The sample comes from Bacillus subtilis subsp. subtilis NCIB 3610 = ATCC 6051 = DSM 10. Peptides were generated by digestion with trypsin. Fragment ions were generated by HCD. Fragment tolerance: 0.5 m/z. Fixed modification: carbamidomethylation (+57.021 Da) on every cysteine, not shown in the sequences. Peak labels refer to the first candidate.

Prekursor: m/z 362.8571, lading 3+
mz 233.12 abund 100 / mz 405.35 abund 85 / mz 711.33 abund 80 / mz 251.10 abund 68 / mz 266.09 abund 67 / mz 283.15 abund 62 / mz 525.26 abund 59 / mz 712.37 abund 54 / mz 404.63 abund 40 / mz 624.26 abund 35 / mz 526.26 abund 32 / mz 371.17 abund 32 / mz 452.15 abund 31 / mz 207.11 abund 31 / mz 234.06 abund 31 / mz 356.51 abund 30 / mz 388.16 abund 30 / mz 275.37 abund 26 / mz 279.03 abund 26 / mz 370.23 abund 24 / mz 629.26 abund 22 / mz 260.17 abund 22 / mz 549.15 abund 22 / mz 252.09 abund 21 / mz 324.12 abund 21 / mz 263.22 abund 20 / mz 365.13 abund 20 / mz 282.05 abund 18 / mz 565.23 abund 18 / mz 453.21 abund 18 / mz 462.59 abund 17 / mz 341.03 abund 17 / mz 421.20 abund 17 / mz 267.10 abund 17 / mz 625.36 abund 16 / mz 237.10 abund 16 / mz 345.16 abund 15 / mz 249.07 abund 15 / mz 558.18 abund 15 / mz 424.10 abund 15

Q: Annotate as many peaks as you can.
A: {"a2": 251.10, "y2": 260.17, "y4 2+": 263.22, "b2": 279.03, "b5 2+": 282.05, "y3-H2O": 370.23, "y3": 388.16, "y7 2+": 404.63, "y4": 525.26, "y5": 624.26, "y5 iso1": 625.36, "y6": 711.33}

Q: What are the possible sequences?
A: YDPSVHQLK (99%)

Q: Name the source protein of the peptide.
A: Oligopeptide transport ATP-binding protein OppF (oppF, P24137), residues 270 to 278.

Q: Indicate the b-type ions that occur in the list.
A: b2 and b5.